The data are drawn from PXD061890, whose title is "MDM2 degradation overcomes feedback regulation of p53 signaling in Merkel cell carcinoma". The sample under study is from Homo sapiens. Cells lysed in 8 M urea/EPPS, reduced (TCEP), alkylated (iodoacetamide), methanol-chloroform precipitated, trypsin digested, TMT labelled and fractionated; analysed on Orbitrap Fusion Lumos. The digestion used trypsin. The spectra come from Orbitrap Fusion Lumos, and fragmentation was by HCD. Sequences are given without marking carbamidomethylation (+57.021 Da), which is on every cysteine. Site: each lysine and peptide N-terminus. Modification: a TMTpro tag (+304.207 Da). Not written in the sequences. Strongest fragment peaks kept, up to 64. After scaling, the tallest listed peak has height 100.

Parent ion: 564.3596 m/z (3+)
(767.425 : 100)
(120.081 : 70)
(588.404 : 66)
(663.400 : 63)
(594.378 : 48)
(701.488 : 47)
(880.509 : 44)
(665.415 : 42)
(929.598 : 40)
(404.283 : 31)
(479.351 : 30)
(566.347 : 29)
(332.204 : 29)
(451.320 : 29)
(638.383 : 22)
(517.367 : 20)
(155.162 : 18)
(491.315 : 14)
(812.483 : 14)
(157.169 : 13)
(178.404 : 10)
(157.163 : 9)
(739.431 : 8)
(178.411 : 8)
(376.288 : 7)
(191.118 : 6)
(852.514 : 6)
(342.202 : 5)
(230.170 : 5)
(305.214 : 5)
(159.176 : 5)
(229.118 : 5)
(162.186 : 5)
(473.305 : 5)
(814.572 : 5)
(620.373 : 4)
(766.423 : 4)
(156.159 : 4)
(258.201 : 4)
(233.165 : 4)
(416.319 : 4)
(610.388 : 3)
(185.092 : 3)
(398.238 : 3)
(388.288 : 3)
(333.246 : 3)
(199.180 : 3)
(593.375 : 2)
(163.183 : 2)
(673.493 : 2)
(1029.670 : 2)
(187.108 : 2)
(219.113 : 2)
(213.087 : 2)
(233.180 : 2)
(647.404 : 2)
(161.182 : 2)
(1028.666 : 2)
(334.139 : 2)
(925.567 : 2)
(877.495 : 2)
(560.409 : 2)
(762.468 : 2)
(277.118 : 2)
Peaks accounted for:
451.320: y1 +K
566.347: y2 +D
663.400: y3 +P
332.204: y3 2+
762.468: y4 +V
877.495: y5 +D
404.283: b1 +V
517.367: b2 +L
588.404: b3 +A
701.488: b4 +L
814.572: b5 +L
929.598: b6 +D
1028.666: b7 +V
376.288: a1
560.409: a3
673.493: a4
342.202: internal-LLD
305.214: whole tag
1029.670: b7 isotope
Assignment: VLALLDVPDK
Confidence: almost certain, 99%
Modified residues: only the fixed ones
Calculated mass: 1690.0526 Da
Cleavages seen: 9 of 9
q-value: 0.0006
Protein match: Golgi-resident adenosine 3',5'-bisphosphate 3'-phosphatase (BPNT2, Q9NX62)
Residues: 273-282
Protein's organism: Homo sapiens
Precursor neutral mass: 1690.057 Da